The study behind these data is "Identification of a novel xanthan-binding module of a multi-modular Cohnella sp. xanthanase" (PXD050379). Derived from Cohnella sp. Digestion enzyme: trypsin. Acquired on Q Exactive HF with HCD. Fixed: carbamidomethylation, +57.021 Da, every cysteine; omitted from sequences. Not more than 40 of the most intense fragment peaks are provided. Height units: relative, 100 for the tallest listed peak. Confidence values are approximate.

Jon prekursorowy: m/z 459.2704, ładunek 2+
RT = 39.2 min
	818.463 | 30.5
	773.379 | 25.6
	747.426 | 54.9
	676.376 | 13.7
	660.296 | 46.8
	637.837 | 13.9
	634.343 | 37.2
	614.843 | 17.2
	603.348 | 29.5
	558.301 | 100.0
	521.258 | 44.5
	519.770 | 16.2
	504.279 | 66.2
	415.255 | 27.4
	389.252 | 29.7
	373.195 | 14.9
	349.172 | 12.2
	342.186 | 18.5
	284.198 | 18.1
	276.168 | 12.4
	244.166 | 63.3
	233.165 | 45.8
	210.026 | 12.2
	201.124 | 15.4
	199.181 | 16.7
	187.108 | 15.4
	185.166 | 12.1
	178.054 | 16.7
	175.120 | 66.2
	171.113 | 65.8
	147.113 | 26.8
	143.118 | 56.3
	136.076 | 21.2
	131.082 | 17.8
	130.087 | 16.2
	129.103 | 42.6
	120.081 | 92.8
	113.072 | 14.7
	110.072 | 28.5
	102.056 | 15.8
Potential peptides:
1. VALLTASDK | near certain, 99%
Modified residues: none; Elemental formula: C40H72N10O14; Calculated monoisotopic mass: 916.5229 Da; Error: +3.6 ppm; Intensity explained: 31%; Bond coverage: 6 of 8; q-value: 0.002; Neutral mass: 916.526 Da
Fragment matches:
147.113 y1
349.172 y3
521.258 y5
634.343 y6
747.426 y7
818.463 y8
171.113 b2
284.198 b3
129.103 y1-H2O
130.087 y1-NH3
143.118 a2